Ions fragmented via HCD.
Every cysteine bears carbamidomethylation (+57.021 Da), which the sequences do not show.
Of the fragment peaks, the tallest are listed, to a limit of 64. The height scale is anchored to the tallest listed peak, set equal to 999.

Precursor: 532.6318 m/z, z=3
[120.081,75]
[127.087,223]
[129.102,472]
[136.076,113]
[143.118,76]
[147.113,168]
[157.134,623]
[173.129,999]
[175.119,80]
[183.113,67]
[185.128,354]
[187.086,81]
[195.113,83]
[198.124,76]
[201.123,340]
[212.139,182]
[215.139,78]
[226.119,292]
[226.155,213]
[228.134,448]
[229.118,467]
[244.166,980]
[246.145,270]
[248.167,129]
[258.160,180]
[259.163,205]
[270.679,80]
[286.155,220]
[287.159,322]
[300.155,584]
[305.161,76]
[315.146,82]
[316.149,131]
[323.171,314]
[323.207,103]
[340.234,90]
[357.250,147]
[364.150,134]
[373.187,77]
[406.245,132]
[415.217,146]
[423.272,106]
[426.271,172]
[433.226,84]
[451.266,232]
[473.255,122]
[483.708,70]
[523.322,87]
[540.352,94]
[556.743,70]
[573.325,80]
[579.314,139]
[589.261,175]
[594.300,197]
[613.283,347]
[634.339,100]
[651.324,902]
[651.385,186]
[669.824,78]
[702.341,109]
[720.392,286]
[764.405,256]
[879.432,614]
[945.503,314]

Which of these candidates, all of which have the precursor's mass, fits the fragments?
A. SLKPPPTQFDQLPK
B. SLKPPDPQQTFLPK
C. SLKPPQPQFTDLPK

(C)
The b and y ion matches total 7 for A, 7 for B and 12 for C.

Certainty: 0.99
Peak identities:
120.081: Imm-F
129.102: y1-H2O
147.113: y1
173.129: a2
183.113: b2-H2O
201.123: b2
226.155: y2-H2O
244.166: y2
323.171: PPQ internal
323.207: KPP internal
357.250: y3
364.150: FTD internal
373.187: PQF internal
426.271: b4
451.266: KPPQ internal
473.255: y8++
523.322: b5
573.325: y5
589.261: PQFTD internal
634.339: y11++
651.385: b6
702.341: PQFTDL internal
720.392: y6
945.503: y8